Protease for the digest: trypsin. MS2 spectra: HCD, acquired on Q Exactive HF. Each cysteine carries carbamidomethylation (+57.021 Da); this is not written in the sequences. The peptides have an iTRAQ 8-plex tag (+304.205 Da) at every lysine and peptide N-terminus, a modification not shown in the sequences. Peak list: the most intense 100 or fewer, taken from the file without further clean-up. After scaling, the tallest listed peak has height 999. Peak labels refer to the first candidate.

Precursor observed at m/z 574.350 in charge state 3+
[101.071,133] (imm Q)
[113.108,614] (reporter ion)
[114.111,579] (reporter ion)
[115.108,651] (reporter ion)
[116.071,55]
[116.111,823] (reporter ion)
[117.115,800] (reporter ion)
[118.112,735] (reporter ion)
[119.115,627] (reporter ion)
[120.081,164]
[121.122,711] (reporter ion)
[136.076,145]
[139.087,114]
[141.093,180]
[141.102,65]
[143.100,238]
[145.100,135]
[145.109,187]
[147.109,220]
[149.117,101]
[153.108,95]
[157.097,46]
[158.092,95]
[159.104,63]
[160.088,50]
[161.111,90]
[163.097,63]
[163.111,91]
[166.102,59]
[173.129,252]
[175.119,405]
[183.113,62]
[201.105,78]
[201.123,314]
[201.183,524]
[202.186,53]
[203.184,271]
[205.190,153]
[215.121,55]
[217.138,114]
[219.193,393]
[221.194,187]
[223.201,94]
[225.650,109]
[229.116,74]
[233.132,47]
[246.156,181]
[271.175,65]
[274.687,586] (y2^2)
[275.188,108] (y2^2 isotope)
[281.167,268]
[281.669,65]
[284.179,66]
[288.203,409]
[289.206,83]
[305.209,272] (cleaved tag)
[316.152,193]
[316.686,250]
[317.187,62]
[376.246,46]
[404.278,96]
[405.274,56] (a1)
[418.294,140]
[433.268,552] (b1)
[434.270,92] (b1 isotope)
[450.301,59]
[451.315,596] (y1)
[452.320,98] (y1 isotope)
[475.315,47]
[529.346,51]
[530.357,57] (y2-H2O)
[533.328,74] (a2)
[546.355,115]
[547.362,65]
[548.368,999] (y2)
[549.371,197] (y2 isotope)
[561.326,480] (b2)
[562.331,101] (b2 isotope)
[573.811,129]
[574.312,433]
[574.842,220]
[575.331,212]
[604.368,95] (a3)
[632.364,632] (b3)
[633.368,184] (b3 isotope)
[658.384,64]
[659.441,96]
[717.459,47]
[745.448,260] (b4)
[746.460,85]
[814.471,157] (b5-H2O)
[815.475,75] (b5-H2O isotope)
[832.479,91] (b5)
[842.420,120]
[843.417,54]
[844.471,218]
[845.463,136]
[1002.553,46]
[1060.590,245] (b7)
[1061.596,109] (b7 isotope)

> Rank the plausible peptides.
1) QQAISLDLPK 0.99

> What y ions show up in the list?
y1 and y2.

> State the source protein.
Biopolymer transport ExbD protein homolog (MAE_08550, B0JQL8), residues 63 to 72.